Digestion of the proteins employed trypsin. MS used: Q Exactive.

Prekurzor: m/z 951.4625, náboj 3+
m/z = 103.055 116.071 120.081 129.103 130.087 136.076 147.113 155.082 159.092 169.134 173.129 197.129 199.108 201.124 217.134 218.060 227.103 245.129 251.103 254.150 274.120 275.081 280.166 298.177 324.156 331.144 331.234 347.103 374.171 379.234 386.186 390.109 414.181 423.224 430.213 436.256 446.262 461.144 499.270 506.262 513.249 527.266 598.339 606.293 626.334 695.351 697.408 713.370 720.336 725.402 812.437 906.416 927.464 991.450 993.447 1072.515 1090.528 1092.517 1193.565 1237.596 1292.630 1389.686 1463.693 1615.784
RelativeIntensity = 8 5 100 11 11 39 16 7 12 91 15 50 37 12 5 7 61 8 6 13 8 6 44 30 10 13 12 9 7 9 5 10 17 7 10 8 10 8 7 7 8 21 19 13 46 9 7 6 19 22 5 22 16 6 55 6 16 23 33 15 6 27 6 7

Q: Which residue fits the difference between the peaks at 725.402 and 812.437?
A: They sit 87.035 apart, and that matches serine (S) (residue mass 87.032).

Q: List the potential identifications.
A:
- VPVGC[+57.0215]LVSN[+0.9840]YFPEPVTVSWNC[+57.0215]DALK, 98%

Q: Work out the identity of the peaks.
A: 147.113 y1+, 331.234 y3+, 446.262 y4+, 606.293 y5+, 720.336 y6+, 906.416 y7+, 993.447 y8+, 1092.517 y9+, 1193.565 y10+, 1292.630 y11+, 1389.686 y12+, 695.351 y12++, 1615.784 y14+, 197.129 b2+, 513.249 b5+, 626.334 b6+, 725.402 b7+, 812.437 b8+, 927.464 b9+, 1090.528 b10+, 1237.596 b11+, 1463.693 b13+, 129.103 y1-H2O+, 130.087 y1-NH3+, 1072.515 b10-H2O+, 169.134 a2+, 598.339 a6+, 697.408 a7+, 173.129 internal VT-CO, 199.108 internal PE-CO, 201.124 internal VT, 217.134 internal FP-CO, 218.060 internal GC[+57.0215], 227.103 internal PE, 245.129 internal FP, 254.150 internal PVG, 274.120 internal SW, 275.081 internal NC[+57.0215], 280.166 internal PVT-H2O, 298.177 internal PVT, 324.156 internal PEP, 331.144 internal GC[+57.0215]L, 347.103 internal C[+57.0215]DA, 374.171 internal FPE, 390.109 internal NC[+57.0215]D, 414.181 internal PVGC[+57.0215], 423.224 internal PEPV, 430.213 internal VGC[+57.0215]L, 461.144 internal NC[+57.0215]DA, 527.266 internal PVGC[+57.0215]L, 120.081 immonium F, 136.076 immonium Y, 159.092 immonium W

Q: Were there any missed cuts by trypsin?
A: Zero missed sites.

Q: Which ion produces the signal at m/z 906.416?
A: m/z 906.416, ion y7+, the last 7 residues (WNCDALK), charge 1+.

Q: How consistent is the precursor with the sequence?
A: The error is +3.4 ppm relative to the theoretical m/z of 951.4593.